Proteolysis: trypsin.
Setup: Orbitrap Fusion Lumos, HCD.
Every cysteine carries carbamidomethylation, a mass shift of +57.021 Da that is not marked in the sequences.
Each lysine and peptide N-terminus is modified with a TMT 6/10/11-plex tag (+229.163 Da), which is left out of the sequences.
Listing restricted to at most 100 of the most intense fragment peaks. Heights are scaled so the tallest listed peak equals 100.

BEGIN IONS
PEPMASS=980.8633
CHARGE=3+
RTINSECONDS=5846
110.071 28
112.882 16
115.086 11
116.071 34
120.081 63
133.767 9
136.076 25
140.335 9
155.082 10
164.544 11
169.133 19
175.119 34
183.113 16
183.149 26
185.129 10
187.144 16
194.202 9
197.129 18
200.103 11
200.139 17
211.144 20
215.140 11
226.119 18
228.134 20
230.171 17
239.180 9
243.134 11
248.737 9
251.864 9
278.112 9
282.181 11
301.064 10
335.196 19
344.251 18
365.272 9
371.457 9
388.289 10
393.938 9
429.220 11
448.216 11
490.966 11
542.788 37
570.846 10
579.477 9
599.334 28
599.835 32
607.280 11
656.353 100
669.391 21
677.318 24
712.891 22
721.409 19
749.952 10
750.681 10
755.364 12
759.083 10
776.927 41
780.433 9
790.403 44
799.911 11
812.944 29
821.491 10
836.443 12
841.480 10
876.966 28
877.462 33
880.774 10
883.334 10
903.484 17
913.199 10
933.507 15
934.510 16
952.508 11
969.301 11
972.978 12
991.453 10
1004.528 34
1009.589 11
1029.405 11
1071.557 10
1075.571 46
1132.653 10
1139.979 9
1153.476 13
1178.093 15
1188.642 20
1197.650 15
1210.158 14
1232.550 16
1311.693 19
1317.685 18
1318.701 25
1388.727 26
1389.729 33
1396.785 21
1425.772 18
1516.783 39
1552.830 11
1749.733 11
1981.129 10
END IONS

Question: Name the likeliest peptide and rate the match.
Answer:
  RPADWQTLNIQAELATILTQASDR: high

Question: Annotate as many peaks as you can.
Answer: 656.35 [b9 2+], 1075.57 [y10], 790.40 [y7], 776.93 [b11 2+], 1516.78 [y14], 542.79 [b7 2+], 175.12 [y1], 1004.53 [y9], 877.46 [b13 2+ isotope], 1389.73 [y13 isotope], 599.84 [b8 2+ isotope], 599.33 [b8 2+], 876.97 [b13 2+], 1388.73 [y13], 1318.70 [y12 isotope], 677.32 [y6], 712.89 [b10 2+], 669.39 [b4], 1188.64 [y11], 1311.69 [b9], 335.20 [b4 2+], 1317.69 [y12], 903.48 [y8], 230.17 [intact tag], 1197.65 [b8], 933.51 [b14 2+], 1552.83 [b11], 448.22 [y4], 1132.65 [b18 2+]

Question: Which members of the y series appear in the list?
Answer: y1, y4, y6, y7, y8, y9, y10, y11, y12, y13 and y14.

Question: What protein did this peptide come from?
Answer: Adenosylcobinamide kinase (Synpcc7942_0990, Q31PJ9), residues 54 to 77.

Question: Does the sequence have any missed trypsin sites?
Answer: The peptide contains none.

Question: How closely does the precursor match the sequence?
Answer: Calculated m/z: 980.8629; error: +0.4 ppm.